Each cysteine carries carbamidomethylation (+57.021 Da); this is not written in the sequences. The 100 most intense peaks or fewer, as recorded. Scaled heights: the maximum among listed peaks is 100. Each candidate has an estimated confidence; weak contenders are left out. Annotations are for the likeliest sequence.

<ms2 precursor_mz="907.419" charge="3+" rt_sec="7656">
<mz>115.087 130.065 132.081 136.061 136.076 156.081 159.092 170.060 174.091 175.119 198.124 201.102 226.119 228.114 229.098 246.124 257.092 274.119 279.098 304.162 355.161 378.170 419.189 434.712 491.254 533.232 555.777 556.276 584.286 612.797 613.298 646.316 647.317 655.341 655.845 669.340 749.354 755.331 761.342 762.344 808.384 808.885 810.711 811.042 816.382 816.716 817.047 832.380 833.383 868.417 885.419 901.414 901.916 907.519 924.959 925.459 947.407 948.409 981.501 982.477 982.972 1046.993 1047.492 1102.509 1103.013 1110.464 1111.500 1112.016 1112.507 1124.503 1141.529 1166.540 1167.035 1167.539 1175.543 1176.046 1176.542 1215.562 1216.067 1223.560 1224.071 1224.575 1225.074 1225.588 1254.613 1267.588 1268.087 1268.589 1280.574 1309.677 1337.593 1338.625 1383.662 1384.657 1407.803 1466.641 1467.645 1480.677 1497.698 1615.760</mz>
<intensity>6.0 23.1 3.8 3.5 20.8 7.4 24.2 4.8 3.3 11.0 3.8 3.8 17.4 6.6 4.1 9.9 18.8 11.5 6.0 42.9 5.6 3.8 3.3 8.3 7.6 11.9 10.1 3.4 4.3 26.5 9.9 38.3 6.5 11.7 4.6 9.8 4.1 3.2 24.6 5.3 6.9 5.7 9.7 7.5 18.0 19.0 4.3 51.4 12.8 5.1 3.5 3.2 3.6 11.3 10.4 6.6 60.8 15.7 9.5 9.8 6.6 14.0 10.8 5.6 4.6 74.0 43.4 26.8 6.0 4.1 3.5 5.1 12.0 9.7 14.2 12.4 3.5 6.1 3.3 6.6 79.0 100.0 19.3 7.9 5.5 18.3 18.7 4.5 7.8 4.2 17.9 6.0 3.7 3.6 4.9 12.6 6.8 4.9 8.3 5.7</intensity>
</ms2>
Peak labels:
  175.12 y1
  304.16 y2
  419.19 y3
  533.23 y4
  646.32 y5
  761.34 y6
  832.38 y7
  947.41 y8
  1110.46 y9
  1223.56 y10
  1280.57 y11
  1337.59 y12
  1466.64 y13
  924.96 y16++
  982.48 y17++
  1046.99 y18++
  1175.54 y20++
  1224.07 y21++
  816.38 y21+++
  1267.59 y22++
  274.12 b2
  1141.53 b9
  1254.61 b10
  1383.66 b11
  1497.70 b13
  749.35 b13++
  1102.51 y19-H2O++
  1166.54 y20-H2O++
  1167.04 y20-NH3++
  1215.56 y21-NH3++
  1124.50 b9-NH3
  1480.68 b13-NH3
  246.12 a2
  901.41 precursor-H2O+++
  198.12 internal-PQ-CO
  226.12 internal-PQ
  279.10 internal-YD
  355.16 internal-PQE
  755.33 internal-PQEEDR
  136.08 immonium Y
  159.09 immonium W
  647.32 y5 13C
  762.34 y6 13C
  816.72 y21+++ 13C
  817.05 y21+++ 13C2
  833.38 y7 13C
  925.46 y16++ 13C
  948.41 y8 13C
  982.97 y17++ 13C
  1047.49 y18++ 13C
  1103.01 y19-H2O++ 13C
  1167.54 y20-NH3++ 13C
  1176.05 y20++ 13C
  1176.54 y20++ 13C2
  1216.07 y21-NH3++ 13C
  1224.58 y21++ 13C
  1225.07 y21++ 13C2
  1268.09 y22++ 13C
  1268.59 y22++ 13C2
  1384.66 b11 13C
  1467.65 y13 13C
Candidate: WSPQEEDRIIEGGIYDADLNDER
Assignment confidence: near certain
Molecular formula: C116H174N32O44
Bonds covered: 20 of 22
Species: Homo sapiens
Neutral mass: 2719.235 Da
Residues the ladder does not order: Q4-E5, R8-I9

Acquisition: Species: Homo sapiens. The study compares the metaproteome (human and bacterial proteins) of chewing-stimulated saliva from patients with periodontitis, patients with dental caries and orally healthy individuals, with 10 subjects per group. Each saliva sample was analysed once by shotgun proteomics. Sample details: material: stimulated saliva; extract: LysC and trypsin digest; method: nano-LC C18 reversed phase, Q Exactive HF, top12 DDA HCD. Fragmentation method: HCD.